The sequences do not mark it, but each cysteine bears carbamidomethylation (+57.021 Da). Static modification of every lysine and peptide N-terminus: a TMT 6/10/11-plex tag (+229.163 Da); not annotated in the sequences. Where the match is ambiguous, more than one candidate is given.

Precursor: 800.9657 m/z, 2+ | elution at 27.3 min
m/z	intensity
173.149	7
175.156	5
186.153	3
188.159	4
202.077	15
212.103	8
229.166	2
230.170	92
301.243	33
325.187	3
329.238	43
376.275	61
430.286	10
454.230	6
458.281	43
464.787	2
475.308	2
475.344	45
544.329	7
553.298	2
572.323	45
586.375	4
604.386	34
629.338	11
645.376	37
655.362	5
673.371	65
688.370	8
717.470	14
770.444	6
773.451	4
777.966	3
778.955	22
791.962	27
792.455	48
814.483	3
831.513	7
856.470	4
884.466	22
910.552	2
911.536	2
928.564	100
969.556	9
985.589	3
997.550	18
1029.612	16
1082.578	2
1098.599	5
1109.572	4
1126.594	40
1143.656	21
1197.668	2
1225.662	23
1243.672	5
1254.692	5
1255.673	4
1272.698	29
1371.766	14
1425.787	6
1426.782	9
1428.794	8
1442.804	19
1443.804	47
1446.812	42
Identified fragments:
- y1, 376.275
- y2, 475.344
- y3, 604.386
- y4, 717.470
- y5, 831.513
- y6, 928.564
- y6(2+), 464.787
- y7, 1029.612
- y8, 1143.656
- y9, 1272.698
- b1, 329.238
- b2, 458.281
- b3, 572.323
- b4, 673.371
- b6, 884.466
- b7, 997.550
- b8, 1126.594
- b9, 1225.662
- y3-H2O, 586.375
- y5-NH3, 814.483
- y6-H2O, 910.552
- y6-NH3, 911.536
- y9-H2O, 1254.692
- y9-NH3, 1255.673
- b4-H2O, 655.362
- b8-NH3, 1109.572
- a1, 301.243
- a2, 430.286
- a3, 544.329
- a4, 645.376
- a6, 856.470
- a7, 969.556
- a8, 1098.599
- a9, 1197.668
- precursor-H2O(2+), 791.962
- precursor-NH3(2+), 792.455
- internal PN, 212.103
- internal PNI, 325.187
- internal PNIE, 454.230
- internal PNIEV, 553.298
- intact tag, 230.170
Candidate peptides:
#1 VENTPNIEVK, near certain, 99%
Explained intensity: 79% | Backbone bonds with an ion: 9 of 9 | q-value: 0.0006 | Precursor neutral mass: 1599.917 Da | Order not shown by the fragments: none

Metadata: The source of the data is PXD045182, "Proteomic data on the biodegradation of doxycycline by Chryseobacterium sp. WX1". The sample was prepared from Chryseobacterium sp. P567. Recorded for this sample: strain: WX1; material: cells; time: 24 h; medium: doxycycline degradation medium. Proteins were subjected to digestion with trypsin. Tandem mass spectra were obtained on Orbitrap Exploris 480 by means of HCD fragmentation.